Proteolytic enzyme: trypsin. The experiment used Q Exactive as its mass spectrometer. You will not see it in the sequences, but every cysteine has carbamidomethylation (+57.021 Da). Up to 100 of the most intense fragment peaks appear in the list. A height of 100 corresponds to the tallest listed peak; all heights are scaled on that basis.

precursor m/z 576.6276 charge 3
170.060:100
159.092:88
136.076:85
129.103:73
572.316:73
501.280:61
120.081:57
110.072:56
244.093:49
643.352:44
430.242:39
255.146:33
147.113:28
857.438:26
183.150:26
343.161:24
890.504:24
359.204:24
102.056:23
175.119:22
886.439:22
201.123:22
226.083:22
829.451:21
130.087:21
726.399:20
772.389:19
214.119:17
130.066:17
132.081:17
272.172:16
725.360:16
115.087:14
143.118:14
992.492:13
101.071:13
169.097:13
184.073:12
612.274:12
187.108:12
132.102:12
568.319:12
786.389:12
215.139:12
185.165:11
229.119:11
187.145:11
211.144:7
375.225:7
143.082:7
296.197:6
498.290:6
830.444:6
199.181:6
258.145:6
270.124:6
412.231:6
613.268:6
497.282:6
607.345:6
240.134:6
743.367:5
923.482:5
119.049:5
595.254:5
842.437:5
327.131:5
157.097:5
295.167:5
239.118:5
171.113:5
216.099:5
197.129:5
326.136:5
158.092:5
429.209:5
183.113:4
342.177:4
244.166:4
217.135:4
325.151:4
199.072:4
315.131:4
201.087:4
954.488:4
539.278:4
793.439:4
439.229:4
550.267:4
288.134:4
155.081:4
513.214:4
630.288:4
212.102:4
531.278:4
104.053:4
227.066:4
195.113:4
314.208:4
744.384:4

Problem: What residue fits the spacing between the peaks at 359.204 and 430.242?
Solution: Observed difference: 71.038. Matching residue: alanine (A). Residue mass: 71.037.

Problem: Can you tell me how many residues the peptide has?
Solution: Residue count: 16.

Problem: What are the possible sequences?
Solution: QDVWTIVNEAAAASPR (99%)

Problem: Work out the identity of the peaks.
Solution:
| m/z | ion |
|---|---|
| 175.119 | y1 |
| 272.172 | y2 |
| 359.204 | y3 |
| 430.242 | y4 |
| 501.280 | y5 |
| 572.316 | y6 |
| 643.352 | y7 |
| 772.389 | y8 |
| 886.439 | y9 |
| 244.093 | b2 |
| 343.161 | b3 |
| 630.288 | b5 |
| 743.367 | b6 |
| 842.437 | b7 |
| 158.092 | y1-NH3 |
| 255.146 | y2-NH3 |
| 342.177 | y3-NH3 |
| 412.231 | y4-H2O |
| 226.083 | b2-H2O |
| 227.066 | b2-NH3 |
| 325.151 | b3-H2O |
| 326.136 | b3-NH3 |
| 612.274 | b5-H2O |
| 613.268 | b5-NH3 |
| 725.360 | b6-H2O |
| 101.071 | a1 |
| 216.099 | a2 |
| 214.119 | int AAA |
| 296.197 | int TIV-H2O |
| 314.208 | int TIV |
| 315.131 | int NEA |
| 102.056 | imm. E |
| 159.092 | imm. W |

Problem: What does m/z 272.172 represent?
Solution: You are looking at y2 at m/z 272.172, which corresponds to the last 2 residues (PR), charge 1+.

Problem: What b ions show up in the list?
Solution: b2, b3, b5, b6 and b7.

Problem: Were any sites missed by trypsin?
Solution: Zero missed sites.